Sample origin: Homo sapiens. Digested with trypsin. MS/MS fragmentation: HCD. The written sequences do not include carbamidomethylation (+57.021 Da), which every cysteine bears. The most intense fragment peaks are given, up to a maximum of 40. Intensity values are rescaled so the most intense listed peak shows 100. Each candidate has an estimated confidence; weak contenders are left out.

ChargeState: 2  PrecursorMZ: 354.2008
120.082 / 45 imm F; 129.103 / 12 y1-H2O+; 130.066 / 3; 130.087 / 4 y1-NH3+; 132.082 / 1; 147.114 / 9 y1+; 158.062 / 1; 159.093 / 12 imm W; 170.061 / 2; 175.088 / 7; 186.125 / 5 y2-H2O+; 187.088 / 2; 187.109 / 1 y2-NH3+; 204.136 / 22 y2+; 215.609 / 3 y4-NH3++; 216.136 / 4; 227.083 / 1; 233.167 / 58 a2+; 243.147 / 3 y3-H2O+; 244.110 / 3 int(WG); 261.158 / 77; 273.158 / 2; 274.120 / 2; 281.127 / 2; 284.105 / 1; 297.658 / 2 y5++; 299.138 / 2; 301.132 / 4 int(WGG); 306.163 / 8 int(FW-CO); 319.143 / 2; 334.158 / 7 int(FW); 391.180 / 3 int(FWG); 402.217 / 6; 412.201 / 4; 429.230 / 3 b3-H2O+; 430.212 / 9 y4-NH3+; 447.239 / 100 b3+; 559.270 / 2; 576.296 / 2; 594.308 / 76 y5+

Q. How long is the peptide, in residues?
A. Length: 6 residues.

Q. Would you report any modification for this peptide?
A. No, none.

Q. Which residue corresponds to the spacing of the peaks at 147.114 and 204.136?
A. The match is glycine (G): gap 57.022, residue mass 57.021.

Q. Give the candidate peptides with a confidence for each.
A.
- IFWGGK (confident, 99%)

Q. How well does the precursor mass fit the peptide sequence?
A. Theory gives m/z 354.1974; the error is then +9.6 ppm.

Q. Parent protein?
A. Voltage-gated potassium channel subunit beta-2 (KCNAB2, Q13303), residues 119 to 124.